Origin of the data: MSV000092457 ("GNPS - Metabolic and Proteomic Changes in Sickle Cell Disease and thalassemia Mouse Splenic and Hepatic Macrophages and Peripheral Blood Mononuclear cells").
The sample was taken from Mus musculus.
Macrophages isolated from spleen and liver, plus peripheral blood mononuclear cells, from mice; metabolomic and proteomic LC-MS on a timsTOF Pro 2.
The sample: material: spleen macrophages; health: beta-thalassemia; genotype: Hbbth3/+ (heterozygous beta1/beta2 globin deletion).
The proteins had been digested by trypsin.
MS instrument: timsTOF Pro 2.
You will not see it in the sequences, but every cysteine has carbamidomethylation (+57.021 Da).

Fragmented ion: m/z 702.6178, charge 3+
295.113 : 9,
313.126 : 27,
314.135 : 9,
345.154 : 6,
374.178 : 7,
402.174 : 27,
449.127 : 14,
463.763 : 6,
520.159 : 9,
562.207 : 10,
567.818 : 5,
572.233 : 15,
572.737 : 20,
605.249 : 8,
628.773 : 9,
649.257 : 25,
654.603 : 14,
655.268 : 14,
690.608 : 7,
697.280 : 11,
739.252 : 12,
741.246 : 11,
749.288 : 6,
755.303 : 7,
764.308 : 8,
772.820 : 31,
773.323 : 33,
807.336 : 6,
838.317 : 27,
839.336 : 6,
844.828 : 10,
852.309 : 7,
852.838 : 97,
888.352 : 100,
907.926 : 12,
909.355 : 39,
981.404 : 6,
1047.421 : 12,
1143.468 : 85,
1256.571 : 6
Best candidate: GSWACCQLPHAVCCEDR
Assignment confidence: very high, 99%
Mods: only the fixed ones
Chemical formula: C84H128N28O28S4
Calculated mass: 2104.8336 Da
Mass error: -0.9 ppm
Source protein: Progranulin (Grn, P28798)
Residues: 460-476
Taxon: Mus musculus
Residues the ladder does not order: G1-S2, C6-Q7, P9-H10, C14-R17
Peaks accounted for: y5 at 739.25, y6 at 838.32, y7 at 909.36, y9 at 1143.47, y9^2+ at 572.23, y10 at 1256.57, y10^2+ at 628.77, y12^2+ at 772.82, y13^2+ at 852.84, y14^2+ at 888.35, y15^2+ at 981.40, y15^3+ at 654.60, b4 at 402.17, b5 at 562.21, b13^2+ at 764.31, b3-H2O at 313.13, b13-H2O^2+ at 755.30, int SWA at 345.15, int CCQ at 449.13, y9^2+ 13C at 572.74, y12^2+ 13C at 773.32